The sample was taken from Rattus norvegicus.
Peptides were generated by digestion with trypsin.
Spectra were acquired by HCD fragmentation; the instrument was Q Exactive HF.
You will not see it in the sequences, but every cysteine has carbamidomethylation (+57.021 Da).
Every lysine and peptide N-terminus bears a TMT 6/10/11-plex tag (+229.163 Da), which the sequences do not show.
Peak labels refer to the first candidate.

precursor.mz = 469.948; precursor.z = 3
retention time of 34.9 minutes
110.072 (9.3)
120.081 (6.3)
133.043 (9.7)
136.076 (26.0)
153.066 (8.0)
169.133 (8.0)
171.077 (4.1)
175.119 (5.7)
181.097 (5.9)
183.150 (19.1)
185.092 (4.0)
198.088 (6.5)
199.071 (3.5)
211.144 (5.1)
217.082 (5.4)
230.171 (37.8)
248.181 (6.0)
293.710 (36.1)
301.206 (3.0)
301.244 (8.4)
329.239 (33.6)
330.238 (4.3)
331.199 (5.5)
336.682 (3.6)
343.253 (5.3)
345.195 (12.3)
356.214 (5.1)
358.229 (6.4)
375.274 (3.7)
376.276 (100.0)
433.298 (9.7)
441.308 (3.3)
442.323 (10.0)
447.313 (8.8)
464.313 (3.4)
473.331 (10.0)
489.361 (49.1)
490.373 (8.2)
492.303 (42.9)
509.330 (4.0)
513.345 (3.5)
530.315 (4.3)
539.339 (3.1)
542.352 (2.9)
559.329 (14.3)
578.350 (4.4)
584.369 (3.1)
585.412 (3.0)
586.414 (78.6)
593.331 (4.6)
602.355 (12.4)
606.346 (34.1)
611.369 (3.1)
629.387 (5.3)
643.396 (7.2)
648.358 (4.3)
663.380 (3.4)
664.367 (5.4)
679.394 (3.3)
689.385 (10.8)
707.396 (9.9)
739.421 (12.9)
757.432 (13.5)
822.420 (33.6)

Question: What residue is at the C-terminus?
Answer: The residue is lysine (K).

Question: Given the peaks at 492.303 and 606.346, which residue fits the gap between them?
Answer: The observed gap, 114.043, agrees with the residue mass of asparagine (N), 114.043.

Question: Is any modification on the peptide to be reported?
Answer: No, none.

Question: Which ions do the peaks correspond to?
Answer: 136.076: immonium Y; 183.150: internal-PL-CO; 199.071: internal-TD-H2O; 211.144: internal-PL; 217.082: internal-TD; 230.171: tag ion; 293.710: y_3++; 301.244: a_1; 329.239: b_1; 376.276: y_1; 464.313: a_2; 489.361: y_2; 492.303: b_2; 578.350: a_3; 586.414: y_3; 606.346: b_3; 679.394: a_4; 689.385: b_4-H2O; 707.396: b_4; 822.420: b_5

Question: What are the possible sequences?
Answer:
#1 VYNTDPLK, 99%

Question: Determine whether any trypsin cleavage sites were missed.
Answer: Zero missed sites.

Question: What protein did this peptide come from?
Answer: WD repeat domain phosphoinositide-interacting protein 3 (Wdr45b, Q2MCP5), residues 35 to 42 (shared; other genes: 1).

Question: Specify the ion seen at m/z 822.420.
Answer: m/z 822.420 is labelled b_5, which refers to the first 5 residues (VYNTD), charge 1+.